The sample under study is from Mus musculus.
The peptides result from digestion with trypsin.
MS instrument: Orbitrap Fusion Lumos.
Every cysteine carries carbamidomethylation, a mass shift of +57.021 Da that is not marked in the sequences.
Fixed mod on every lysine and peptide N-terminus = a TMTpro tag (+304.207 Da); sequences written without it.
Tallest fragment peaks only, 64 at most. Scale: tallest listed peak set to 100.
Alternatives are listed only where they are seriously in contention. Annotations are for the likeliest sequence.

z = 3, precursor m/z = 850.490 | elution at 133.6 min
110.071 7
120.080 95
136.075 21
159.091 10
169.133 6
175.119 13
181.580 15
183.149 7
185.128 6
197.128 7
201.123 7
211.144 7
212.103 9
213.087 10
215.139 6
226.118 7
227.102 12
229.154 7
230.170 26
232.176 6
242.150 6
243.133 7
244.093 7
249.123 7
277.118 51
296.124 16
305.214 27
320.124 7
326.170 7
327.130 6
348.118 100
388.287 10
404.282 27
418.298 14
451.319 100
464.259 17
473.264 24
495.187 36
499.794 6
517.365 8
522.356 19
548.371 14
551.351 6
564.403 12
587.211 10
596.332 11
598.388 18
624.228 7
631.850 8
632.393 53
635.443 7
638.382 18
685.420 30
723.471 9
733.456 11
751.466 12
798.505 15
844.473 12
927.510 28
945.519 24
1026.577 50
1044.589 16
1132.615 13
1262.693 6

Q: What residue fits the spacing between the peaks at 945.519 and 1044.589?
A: A residue mass of 99.068, that of valine (V), matches the observed gap of 99.070.

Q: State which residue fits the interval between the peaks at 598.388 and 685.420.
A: A residue mass of 87.032, that of serine (S), matches the observed gap of 87.032.

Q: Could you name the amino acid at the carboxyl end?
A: Residue: lysine (K).

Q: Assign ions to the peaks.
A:
* 451.32 = y1
* 598.39 = y2
* 685.42 = y3
* 798.51 = y4
* 404.28 = b1
* 517.37 = b2
* 632.39 = b3
* 844.47 = b5
* 945.52 = b6
* 1044.59 = b7
* 1262.69 = b9
* 927.51 = b6-H2O
* 1026.58 = b7-H2O
* 185.13 = AL internal
* 201.12 = TV internal
* 213.09 = DP internal
* 326.17 = LDP internal
* 120.08 = imm. F
* 136.08 = imm. Y
* 305.21 = tag ion

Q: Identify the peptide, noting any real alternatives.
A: VLDPN[Deamidated]TVFALVNYISFK
Certainty: very strong

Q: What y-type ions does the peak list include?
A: y1, y2, y3 and y4.

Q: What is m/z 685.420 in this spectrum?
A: Peak at m/z 685.420, assigned y3: the last 3 residues (SFK), charge 1+.